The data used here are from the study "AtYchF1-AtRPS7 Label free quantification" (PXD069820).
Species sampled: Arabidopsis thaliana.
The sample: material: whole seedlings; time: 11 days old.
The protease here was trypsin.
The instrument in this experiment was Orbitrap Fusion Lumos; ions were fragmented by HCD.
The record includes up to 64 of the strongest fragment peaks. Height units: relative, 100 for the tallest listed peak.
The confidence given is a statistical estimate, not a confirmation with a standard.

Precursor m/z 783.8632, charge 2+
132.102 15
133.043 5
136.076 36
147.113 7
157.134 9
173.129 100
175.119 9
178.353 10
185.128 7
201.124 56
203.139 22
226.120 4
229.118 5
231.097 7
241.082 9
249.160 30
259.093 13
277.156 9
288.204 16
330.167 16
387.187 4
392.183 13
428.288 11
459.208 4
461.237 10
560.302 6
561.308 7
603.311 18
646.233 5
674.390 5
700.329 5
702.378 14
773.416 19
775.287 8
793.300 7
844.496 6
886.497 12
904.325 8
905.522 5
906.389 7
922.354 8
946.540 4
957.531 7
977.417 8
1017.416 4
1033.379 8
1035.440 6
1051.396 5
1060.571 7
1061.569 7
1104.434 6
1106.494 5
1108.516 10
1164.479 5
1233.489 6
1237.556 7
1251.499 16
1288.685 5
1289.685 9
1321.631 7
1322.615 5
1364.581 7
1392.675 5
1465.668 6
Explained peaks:
132.102,y1+
203.139,y2+
1108.516,y10+
1237.556,y11+
201.124,b2+
330.167,b3+
459.208,b4+
1104.434,b10+
1251.499,b11+
1364.581,b12+
185.128,y2-H2O+
1233.489,b11-H2O+
173.129,a2+
Likeliest peptide: SLEEGDDDDKFLAL [very high, 99%]
Mass error: +1.4 ppm | Share of listed intensity explained: 38% | Bonds covered: 7 of 13 | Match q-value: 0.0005 | Peptide ends: one end was not made by the enzyme